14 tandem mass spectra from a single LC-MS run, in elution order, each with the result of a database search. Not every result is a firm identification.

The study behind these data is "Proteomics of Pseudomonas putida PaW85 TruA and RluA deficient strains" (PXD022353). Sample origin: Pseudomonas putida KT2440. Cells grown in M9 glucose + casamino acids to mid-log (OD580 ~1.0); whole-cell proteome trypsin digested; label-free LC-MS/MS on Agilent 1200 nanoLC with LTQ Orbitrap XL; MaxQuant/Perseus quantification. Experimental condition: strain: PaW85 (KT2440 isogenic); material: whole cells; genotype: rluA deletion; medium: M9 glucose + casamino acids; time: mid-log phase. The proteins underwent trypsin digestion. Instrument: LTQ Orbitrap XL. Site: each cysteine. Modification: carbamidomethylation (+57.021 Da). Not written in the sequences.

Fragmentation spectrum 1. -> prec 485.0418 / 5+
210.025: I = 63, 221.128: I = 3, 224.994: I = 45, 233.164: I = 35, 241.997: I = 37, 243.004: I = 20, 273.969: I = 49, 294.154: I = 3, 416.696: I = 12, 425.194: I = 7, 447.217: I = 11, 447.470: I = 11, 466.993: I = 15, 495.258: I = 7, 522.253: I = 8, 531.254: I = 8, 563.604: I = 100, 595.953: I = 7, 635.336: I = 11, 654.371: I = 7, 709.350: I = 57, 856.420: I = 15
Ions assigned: 416.696 (y7^2) | 531.254 (y13^3) | 563.604 (y14^3) | 595.953 (y15^3) | 294.154 (b3) | 425.194 (b4) | 522.253 (b5) | 635.336 (b6)
Possible sequences:
1. VGHMPLPPYIDRPDEGADRER picked at isotope +1 | probable, 90%
Chemical formula: C104H162N32O33S | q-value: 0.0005 | Measured neutral mass: 2420.173 Da (M+1 peak) | Stretches of unproven order: V1-H3, Y9-D14, E15-R21

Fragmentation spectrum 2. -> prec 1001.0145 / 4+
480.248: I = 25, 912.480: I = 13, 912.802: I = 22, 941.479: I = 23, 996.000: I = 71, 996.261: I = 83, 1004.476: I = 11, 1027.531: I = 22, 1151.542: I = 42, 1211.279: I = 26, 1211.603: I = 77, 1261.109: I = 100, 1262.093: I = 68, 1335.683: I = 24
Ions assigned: 1004.476 (y9) | 1151.542 (y10) | 1335.683 (y12) | 1027.531 (y19^2) | 1211.279 (y35^3) | 996.000 (prec-17^4) | 1211.603 (y35^3 iso1)
Possible sequences:
1. HTKPNPMAGVQGGIVEKEAPLHASNVAIFNGETNKADR picked at isotope +3 | uncertain, 55%
Measured neutral mass: 4000.029 Da (M+3 peak)

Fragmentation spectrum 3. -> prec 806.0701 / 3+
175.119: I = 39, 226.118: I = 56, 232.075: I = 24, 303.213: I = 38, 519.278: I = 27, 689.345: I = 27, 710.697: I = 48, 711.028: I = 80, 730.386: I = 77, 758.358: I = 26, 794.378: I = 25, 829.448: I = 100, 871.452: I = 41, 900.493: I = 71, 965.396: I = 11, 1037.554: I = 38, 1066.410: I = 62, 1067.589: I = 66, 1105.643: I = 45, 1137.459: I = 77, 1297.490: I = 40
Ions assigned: 175.119 (y1) | 730.386 (y7) | 829.448 (y8) | 900.493 (y9) | 1037.554 (y10) | 519.278 (y10^2) | 710.697 (y19^3) | 758.358 (b13^2) | 711.028 (y19^3 iso1)
Possible sequences:
1. GLDPNKDQSYFLHAVGGQEIAR picked at isotope +1 | outside chance, 20%
2. GLDPN(+0.98)KDQSYFLHAVGGQEIAR | outside chance, 20%
3. GLDPNKDQSYFLHAVGGEQIAR picked at isotope +1 | outside chance, 10%
4. GLDPNKDQ(+0.98)SYFLHAVGGQEIAR | outside chance, 5%
Measured neutral mass: 2415.188 Da (M+1 peak)

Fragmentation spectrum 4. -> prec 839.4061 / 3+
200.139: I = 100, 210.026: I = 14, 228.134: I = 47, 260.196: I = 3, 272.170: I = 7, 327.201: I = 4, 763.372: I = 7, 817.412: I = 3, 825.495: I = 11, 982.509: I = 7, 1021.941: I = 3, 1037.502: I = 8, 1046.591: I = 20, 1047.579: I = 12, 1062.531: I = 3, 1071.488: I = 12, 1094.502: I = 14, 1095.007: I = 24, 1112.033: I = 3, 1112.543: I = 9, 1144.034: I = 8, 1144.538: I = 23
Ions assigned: 260.196 (y2) | 1047.579 (y9) | 1037.502 (y18^2) | 1095.007 (y19^2) | 1144.538 (y20^2) | 228.134 (b2) | 327.201 (b3) | 1112.543 (y20-64^2) | 200.139 (a2)
Possible sequences:
1. NIVDGDHRM(+15.99)EPGMPESFN(+0.98)VLIK picked at isotope +1 | outside chance, 25%
2. NIVDGDHRM(+15.99)EPGMPESFNVLIK picked at isotope +2 | outside chance, 25%
3. NIVDGDHRMEPGM(+15.99)PESFNVLIK picked at isotope +2 | outside chance, 10%
Measured neutral mass: 2515.196 Da (M+1 peak)

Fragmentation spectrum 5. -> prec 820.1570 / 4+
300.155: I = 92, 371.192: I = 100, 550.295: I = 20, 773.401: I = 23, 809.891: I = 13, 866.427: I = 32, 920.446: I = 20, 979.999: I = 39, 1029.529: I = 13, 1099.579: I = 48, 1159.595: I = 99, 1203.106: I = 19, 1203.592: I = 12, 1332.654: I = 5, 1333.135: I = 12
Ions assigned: 809.891 (y14^2) | 866.427 (y15^2) | 979.999 (y17^2) | 1029.529 (y18^2) | 1159.595 (y20^2) | 773.401 (y20^3) | 1203.106 (y21^2) | 1332.654 (y24^2) | 300.155 (b3) | 371.192 (b4)
Possible sequences:
1. DALAIEGSDSPYVNILVARPDNKDSDDMKK picked at isotope +1 | probable, 90%
Chemical formula: C139H226N38O51S | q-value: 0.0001 | Measured neutral mass: 3276.599 Da (M+1 peak) | Stretches of unproven order: D1-L3, I5-E6, G7-D9, P11-Y12, N14-I15, V17-K30

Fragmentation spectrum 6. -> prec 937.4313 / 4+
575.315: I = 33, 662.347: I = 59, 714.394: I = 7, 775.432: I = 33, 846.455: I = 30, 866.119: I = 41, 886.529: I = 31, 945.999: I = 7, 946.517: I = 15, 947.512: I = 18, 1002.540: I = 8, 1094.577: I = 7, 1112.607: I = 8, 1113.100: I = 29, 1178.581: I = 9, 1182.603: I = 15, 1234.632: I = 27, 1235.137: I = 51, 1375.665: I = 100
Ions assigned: 575.315 (y5) | 662.347 (y6) | 775.432 (y7) | 846.455 (y8) | 947.512 (y9) | 1094.577 (y10) | 714.394 (b6)
Possible sequences:
1. MRELALQSAN(+0.98)GSNSDDDRASM(+15.99)QQEFTALSGELTR picked at isotope +1 | uncertain, 40%
2. MRELALQSANGSN(+0.98)SDDDRASM(+15.99)QQEFTALSGELTR picked at isotope +1 | outside chance, 10%
Measured neutral mass: 3745.696 Da (M+1 peak)

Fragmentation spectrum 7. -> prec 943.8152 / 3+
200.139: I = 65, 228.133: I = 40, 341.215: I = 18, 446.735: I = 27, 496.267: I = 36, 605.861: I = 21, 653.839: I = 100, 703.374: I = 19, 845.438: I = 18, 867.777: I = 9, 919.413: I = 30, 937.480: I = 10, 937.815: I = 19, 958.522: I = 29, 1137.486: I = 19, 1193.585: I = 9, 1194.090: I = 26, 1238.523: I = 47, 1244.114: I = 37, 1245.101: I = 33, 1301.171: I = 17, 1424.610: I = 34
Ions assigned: 845.438 (y7) | 958.522 (y8) | 1193.585 (y21^2) | 1244.114 (y22^2) | 228.133 (b2) | 341.215 (b3) | 200.139 (a2) | 937.480 (prec-17^3) | 937.815 (prec-17^3 iso1) | 1194.090 (y21^2 iso1)
Possible sequences:
1. NLLTGYKTETVYGADDKLDDVILDR picked at isotope +2 | uncertain, 60%
Measured neutral mass: 2828.424 Da (M+2 peak)

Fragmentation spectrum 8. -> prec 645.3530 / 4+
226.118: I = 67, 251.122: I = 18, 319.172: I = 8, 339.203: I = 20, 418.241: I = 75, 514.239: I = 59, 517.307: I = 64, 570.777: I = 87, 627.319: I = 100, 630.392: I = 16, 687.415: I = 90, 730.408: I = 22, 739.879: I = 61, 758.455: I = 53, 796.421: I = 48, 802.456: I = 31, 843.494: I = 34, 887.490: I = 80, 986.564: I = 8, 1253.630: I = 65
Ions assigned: 319.172 (y3) | 418.241 (y4) | 517.307 (y5) | 630.392 (y6) | 687.415 (y7) | 758.455 (y8) | 887.490 (y9) | 986.564 (y10) | 514.239 (b8^2) | 570.777 (b9^2) | 1253.630 (b10) | 627.319 (b10^2) | 739.879 (b12^2) | 796.421 (b13^2) | 226.118 (int PQ) | 339.203 (int LPQ)
Possible sequences:
1. HRYEVNNNLLPQLVEAGLVVSGR picked at isotope +1 | probable, 95%
Chemical formula: C113H185N35O34 | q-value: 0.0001 | Measured neutral mass: 2577.383 Da (M+1 peak) | Stretches of unproven order: H1-N8, P11-Q12, S21-R23

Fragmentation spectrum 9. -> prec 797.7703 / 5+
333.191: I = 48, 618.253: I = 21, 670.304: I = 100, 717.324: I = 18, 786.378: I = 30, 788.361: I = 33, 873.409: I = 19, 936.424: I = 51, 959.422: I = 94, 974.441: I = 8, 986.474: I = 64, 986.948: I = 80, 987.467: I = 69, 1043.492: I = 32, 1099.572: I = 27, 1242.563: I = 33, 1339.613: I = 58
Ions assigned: 333.191 (y2) | 959.422 (y7) | 1242.563 (y9) | 1339.613 (y10) | 670.304 (y10^2) | 618.253 (b6) | 717.324 (b7) | 788.361 (b8)
Possible sequences:
1. ACIDTGVAYLDTAIHEEPGKICETPPWYGNYEWK picked at isotope +1 | uncertain, 60%
Measured neutral mass: 3983.815 Da (M+1 peak)

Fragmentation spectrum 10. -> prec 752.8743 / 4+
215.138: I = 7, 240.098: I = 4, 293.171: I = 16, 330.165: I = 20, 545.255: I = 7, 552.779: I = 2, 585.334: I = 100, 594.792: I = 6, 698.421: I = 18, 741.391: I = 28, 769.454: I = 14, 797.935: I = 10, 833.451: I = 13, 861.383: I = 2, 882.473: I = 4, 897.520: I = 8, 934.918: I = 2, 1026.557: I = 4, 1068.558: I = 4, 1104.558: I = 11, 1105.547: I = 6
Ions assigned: 585.334 (y5) | 293.171 (y5^2) | 698.421 (y6) | 769.454 (y7) | 897.520 (y8) | 1026.557 (y9) | 215.138 (b2) | 330.165 (b3) | 861.383 (b16^2) | 934.918 (b17^2)
Possible sequences:
1. TIDIFYGSGTQAHNTDFIEQALPAIER picked at isotope +1 | probable, 90%
Chemical formula: C134H203N35O44 | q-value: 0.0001 | Measured neutral mass: 3007.468 Da (M+1 peak) | Stretches of unproven order: T1-I2, I4-D16, P23-R27

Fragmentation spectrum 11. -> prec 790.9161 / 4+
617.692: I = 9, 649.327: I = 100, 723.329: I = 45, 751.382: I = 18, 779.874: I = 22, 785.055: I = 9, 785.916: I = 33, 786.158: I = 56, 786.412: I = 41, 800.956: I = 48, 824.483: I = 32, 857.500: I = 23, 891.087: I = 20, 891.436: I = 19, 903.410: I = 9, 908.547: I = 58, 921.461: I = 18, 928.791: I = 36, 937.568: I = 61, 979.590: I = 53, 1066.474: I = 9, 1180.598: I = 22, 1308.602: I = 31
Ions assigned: 908.547 (y8) | 979.590 (y9) | 800.956 (y15^2) | 857.500 (y16^2) | 617.692 (y17^3) | 903.410 (b9) | 1066.474 (b10) | 1308.602 (b12) | 723.329 (b13^2) | 779.874 (b14^2) | 921.461 (b17^2) | 785.916 (prec-18^4) | 786.158 (prec-17^4) | 786.412 (prec-17^4 iso1)
Possible sequences:
1. SATGVKDEDYIEHLLVANSHATLLLFSSK picked at isotope +2 | probable, 90%
Chemical formula: C141H224N36O46 | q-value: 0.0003 | Measured neutral mass: 3159.635 Da (M+2 peak) | Stretches of unproven order: S1-D9, I11-E12, L15-A17, N18-H20, T22-K29

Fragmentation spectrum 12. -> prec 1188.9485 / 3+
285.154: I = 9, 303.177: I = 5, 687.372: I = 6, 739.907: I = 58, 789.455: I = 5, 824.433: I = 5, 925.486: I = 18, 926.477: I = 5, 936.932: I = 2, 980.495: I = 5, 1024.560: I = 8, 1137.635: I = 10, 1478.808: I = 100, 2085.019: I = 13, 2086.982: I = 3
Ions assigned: 303.177 (y2) | 687.372 (y6) | 824.433 (y7) | 925.486 (y8) | 1024.560 (y9) | 1137.635 (y10) | 1478.808 (y13) | 739.907 (y13^2) | 789.455 (y14^2) | 285.154 (b3) | 936.932 (b17^2) | 2085.019 (b19)
Possible sequences:
1. GINIESIMQKEAEEQDGLVPMILVTHGVVEQR picked at isotope +2 | probable, 90%
Chemical formula: C153H256N42O51S2 | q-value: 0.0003 | Measured neutral mass: 3563.824 Da (M+2 peak) | Stretches of unproven order: G1-N3, I4-G17, P20-I22, G27-E30, Q31-R32

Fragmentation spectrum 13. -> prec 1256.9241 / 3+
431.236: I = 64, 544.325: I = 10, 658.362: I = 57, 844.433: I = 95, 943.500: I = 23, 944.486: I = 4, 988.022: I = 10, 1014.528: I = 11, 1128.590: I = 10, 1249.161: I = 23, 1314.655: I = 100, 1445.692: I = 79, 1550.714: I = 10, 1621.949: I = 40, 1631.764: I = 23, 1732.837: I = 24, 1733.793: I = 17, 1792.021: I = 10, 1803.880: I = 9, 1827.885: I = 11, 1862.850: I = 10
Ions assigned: 431.236 (y4) | 544.325 (y5) | 658.362 (y6) | 844.433 (y7) | 943.500 (y8) | 1014.528 (y9) | 1128.590 (y10) | 1314.655 (y12) | 1445.692 (y13) | 1631.764 (y14) | 1732.837 (y15) | 1803.880 (y16) | 1862.850 (b17)
Possible sequences:
1. IVDPEDRNTTM(+15.99)LFGDAATATWMGENAVWNLGQAR picked at isotope +2 | probable, 85%
Chemical formula: C162H248N46O54S2 | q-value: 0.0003 | Measured neutral mass: 3767.750 Da (M+2 peak) | Stretches of unproven order: I1-A17, G23-E24, G31-R34

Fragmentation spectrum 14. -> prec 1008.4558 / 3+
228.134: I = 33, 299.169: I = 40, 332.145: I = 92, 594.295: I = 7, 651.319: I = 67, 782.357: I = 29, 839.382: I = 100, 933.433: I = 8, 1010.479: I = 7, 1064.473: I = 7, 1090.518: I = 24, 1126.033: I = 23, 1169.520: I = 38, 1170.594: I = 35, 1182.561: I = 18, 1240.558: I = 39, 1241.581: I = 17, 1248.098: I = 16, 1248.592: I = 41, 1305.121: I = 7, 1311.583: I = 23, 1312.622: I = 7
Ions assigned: 594.295 (y6) | 651.319 (y7) | 782.357 (y8) | 839.382 (y9) | 1169.520 (y12) | 1240.558 (y13) | 1311.583 (y14) | 228.134 (b2) | 299.169 (b3) | 933.433 (b9) | 1064.473 (b10) | 1248.592 (b12)
Possible sequences:
1. NIAYGEADVMIAGGAEM(+15.99)AACGLGMGGFGASR picked at isotope +3 | favoured, 80%
2. NIAYGEADVM(+15.99)IAGGAEMAACGLGMGGFGASR picked at isotope +3 | outside chance, 10%
Positional isomers that this scan does not fully resolve.
Measured neutral mass: 3022.346 Da (M+3 peak)